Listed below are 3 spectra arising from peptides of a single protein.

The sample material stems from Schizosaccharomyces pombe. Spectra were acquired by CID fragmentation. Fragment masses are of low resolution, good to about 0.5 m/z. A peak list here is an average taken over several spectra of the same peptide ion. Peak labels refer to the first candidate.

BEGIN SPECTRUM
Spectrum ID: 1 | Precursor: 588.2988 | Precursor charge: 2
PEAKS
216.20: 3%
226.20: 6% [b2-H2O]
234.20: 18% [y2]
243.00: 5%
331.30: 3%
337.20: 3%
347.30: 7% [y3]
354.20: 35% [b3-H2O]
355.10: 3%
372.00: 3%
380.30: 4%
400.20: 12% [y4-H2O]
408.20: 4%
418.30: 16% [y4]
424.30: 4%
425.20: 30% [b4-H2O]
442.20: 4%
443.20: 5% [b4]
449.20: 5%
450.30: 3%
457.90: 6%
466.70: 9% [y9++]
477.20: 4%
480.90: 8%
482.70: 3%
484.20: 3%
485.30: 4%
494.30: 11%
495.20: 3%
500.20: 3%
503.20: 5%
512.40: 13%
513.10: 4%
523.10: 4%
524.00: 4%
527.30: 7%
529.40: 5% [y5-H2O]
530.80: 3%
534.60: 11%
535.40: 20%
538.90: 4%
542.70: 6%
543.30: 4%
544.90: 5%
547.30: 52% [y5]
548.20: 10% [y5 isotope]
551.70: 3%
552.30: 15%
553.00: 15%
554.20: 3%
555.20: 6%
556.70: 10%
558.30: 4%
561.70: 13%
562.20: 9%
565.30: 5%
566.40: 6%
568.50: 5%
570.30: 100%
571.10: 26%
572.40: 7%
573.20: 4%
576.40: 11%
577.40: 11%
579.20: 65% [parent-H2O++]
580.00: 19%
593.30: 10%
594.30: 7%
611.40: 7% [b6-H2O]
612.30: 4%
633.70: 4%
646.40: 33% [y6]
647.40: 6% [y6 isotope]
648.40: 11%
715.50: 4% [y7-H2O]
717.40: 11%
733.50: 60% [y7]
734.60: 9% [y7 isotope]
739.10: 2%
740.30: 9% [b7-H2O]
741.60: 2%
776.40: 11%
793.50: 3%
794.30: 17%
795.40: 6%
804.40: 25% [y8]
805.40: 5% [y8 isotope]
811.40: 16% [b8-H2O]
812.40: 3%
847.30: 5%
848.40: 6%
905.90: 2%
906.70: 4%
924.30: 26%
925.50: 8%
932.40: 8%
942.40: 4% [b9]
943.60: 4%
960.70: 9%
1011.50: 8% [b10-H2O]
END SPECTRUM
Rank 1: ENQASVEALSK
Reliability: 99%

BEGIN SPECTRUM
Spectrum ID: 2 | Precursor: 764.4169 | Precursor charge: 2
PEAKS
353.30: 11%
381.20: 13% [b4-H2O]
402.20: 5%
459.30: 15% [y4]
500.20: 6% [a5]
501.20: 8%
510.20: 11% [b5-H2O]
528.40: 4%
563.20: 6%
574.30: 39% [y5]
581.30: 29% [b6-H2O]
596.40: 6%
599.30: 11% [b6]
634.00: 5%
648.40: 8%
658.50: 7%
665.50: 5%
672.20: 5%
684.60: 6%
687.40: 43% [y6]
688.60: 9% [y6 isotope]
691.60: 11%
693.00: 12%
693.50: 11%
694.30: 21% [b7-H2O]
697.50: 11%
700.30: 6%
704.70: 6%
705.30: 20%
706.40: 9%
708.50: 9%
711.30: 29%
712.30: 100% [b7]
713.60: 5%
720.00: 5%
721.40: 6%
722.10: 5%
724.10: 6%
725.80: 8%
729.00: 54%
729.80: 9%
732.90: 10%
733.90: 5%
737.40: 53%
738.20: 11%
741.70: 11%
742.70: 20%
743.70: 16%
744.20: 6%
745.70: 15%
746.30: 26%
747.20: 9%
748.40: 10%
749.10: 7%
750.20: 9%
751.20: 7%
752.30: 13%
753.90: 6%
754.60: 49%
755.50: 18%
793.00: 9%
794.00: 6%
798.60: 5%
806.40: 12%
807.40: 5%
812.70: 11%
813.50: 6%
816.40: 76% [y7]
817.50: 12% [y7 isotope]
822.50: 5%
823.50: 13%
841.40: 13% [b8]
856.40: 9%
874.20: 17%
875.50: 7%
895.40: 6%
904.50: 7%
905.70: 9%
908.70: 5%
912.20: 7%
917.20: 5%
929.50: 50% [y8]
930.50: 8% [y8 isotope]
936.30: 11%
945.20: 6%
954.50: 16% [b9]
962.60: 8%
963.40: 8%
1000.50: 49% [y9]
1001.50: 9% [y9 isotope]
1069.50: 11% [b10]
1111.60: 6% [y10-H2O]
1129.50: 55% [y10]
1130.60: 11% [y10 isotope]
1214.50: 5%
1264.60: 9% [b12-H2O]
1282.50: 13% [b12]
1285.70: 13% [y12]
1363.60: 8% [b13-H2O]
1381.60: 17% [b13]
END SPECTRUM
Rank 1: ELGVEALEIDNVVK
Reliability: 99%

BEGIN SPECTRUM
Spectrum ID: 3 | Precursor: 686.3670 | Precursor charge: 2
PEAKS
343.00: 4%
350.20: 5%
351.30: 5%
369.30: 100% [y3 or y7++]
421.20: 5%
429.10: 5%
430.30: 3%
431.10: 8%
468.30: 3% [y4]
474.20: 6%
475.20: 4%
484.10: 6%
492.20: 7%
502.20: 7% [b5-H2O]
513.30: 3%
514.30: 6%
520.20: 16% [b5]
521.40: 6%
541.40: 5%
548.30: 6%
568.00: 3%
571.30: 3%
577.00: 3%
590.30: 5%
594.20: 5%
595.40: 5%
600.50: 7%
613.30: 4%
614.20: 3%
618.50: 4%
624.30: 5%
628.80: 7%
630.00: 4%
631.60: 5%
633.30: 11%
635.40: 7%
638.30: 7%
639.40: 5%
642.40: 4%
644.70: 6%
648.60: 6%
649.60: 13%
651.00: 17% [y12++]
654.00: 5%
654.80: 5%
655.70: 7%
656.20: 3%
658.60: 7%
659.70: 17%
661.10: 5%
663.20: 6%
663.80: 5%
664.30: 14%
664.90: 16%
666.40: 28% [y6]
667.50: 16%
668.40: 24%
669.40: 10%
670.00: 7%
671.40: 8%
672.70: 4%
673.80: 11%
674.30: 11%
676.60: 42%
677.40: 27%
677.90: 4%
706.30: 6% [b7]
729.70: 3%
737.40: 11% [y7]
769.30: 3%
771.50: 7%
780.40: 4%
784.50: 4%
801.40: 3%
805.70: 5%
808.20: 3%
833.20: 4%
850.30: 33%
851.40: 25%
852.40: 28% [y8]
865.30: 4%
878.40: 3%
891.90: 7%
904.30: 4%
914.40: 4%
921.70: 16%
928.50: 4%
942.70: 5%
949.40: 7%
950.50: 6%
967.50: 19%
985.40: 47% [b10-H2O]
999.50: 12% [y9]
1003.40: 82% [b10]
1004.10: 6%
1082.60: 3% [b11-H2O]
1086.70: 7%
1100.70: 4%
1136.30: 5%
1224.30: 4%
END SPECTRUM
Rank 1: ATLSFDAPTVPPR
Reliability: 99%

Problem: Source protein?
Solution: Ribosomal RNA small subunit methyltransferase mra1 (mra1, Q10107).

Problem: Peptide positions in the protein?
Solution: ENQASVEALSK (68-78), ELGVEALEIDNVVK (86-99), ATLSFDAPTVPPR (285-297).

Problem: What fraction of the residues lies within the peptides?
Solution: 11% coverage, from 38 of 359 residues.